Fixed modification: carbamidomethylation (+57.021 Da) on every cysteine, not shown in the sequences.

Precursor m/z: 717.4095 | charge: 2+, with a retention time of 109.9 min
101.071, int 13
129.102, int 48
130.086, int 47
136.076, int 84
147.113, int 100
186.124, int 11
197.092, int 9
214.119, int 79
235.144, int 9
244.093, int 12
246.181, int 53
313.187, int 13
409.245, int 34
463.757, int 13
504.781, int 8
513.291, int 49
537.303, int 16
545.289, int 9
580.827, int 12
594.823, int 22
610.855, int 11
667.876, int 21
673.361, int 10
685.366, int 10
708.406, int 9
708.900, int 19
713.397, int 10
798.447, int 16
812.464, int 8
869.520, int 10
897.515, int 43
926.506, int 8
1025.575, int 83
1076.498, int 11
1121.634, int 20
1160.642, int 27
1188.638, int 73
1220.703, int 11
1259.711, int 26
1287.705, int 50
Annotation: [(147.113, "y1"), (246.181, "y2"), (409.245, "y3"), (537.303, "y4"), (1121.634, "y9"), (1220.703, "y10"), (610.855, "y10(2+)"), (667.876, "y11(2+)"), (214.119, "b2"), (313.187, "b3"), (685.366, "b6"), (798.447, "b7"), (897.515, "b8"), (1025.575, "b9"), (513.291, "b9(2+)"), (1188.638, "b10"), (594.823, "b10(2+)"), (1287.705, "b11"), (129.102, "y1-H2O"), (130.086, "y1-NH3"), (197.092, "b2-NH3"), (504.781, "b9-NH3(2+)"), (186.124, "a2"), (869.520, "a8"), (1160.642, "a10"), (1259.711, "a11"), (708.406, "p-H2O(2+)"), (708.900, "p-NH3(2+)"), (101.071, "immonium Q"), (136.076, "immonium Y")]
Peptide matches:
  VNVSERLVQYVK (high, 99%)
Molecular formula: C64H108N18O19
Precursor error: +0.4 ppm
Matched intensity: 91%
Organism: Homo sapiens
Stretches of unproven order: S4-R6

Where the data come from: The sample is from Homo sapiens. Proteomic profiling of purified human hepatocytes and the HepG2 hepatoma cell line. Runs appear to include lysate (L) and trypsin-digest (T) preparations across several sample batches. Sample conditions: method: Q Exactive, LC-MS/MS. Digested with trypsin. Fragmentation method: HCD.